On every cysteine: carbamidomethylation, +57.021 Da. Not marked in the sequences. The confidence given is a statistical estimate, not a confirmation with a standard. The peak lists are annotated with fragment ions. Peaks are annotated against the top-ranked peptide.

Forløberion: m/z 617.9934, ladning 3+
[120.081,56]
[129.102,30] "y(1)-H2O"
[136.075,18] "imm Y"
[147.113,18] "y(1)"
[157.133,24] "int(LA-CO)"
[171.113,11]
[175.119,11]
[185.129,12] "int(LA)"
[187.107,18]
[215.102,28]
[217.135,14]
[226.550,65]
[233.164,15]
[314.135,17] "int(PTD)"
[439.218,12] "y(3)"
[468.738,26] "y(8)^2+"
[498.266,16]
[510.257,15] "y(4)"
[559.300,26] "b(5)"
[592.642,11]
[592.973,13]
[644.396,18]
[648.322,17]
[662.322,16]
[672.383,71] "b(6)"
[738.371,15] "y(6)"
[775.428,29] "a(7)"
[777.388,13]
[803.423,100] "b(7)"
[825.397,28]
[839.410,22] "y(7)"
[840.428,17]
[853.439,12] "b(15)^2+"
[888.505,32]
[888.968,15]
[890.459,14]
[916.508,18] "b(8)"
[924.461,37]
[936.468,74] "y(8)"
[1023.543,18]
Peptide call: ARPAYLMLPTDLAYEK (confident)
Modified residues: none | Molecular formula: C85H134N20O24S | Precursor mass error: -0.9 ppm | Explained intensity: 53% | Cleavages seen: 9 of 15 | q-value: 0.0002 | Order not fixed by the main ion series: A1-Y5, D11-L12, Y14-E15

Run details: Sample source (organism): Fomitopsis pinicola. Proteolytic enzyme: trypsin. The data come from Orbitrap Exploris 480.